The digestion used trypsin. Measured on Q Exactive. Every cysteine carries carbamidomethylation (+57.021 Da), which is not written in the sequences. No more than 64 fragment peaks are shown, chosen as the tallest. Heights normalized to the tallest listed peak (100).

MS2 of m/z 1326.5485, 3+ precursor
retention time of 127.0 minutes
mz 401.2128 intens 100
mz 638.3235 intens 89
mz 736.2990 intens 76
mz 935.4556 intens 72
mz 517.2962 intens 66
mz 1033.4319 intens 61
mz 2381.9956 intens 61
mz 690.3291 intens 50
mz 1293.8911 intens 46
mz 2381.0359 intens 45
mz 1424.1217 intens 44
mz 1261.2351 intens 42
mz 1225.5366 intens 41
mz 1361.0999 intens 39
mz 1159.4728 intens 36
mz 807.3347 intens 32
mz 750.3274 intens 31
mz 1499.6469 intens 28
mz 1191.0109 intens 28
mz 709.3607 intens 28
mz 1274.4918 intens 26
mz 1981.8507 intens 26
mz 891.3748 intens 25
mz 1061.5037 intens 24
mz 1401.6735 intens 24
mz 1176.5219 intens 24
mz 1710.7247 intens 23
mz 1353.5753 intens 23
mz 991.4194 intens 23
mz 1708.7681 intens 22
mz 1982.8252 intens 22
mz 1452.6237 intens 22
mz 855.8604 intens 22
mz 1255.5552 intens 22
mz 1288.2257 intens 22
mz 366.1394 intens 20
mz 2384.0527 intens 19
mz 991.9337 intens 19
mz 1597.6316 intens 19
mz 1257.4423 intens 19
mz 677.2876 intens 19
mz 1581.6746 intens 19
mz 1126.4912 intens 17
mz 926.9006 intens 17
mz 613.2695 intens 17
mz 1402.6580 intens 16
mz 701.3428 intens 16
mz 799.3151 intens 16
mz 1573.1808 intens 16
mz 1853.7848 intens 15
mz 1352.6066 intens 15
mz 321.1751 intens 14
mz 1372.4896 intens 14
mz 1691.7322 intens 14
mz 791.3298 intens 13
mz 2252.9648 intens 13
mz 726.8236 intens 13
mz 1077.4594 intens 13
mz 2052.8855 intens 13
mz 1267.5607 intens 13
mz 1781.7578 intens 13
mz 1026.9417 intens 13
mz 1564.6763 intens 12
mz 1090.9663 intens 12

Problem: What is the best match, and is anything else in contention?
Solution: RPSPHDEEEFEVEEAAEAQAEPKDGS[Phospho]PEAPAS[Phospho]PER, probability 0.99

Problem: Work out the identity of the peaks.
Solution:
401.2128 y3
736.2990 y6
807.3347 y7
1033.4319 y9
1257.4423 y11
1372.4896 y12
1597.6316 y14
799.3151 y14 2+
690.3291 b6
1077.4594 b9
1353.5753 b11
677.2876 b11 2+
1452.6237 b12
726.8236 b12 2+
1581.6746 b13
791.3298 b13 2+
1710.7247 b14
855.8604 b14 2+
1781.7578 b15
891.3748 b15 2+
926.9006 b16 2+
1981.8507 b17
991.4194 b17 2+
2052.8855 b18
1026.9417 b18 2+
1090.9663 b19 2+
1126.4912 b20 2+
2381.0359 b21
1191.0109 b21 2+
1361.0999 b24 2+
638.3235 y6-H3PO4
709.3607 y7-H3PO4
935.4556 y9-H3PO4
1159.4728 y11-H3PO4
1274.4918 y12-H3PO4
1499.6469 y14-H3PO4
750.3274 y14-H3PO4 2+
1564.6763 b13-NH3
1352.6066 b24-NH3 2+
1424.1217 b26-H3PO4 2+
1293.8911 prec-H3PO4 3+

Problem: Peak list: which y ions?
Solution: y3, y6, y7, y9, y11, y12 and y14.

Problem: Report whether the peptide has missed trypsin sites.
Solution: missed=1; after K23.

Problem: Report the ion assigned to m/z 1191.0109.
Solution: Peak m/z 1191.0109 -> b21 2+: the first 21 residues (RPSPHDEEEFEVEEAAEAQAE), charge 2+.

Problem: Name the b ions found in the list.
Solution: b6, b9, b11, b12, b13, b14, b15, b16, b17, b18, b19, b20, b21 and b24.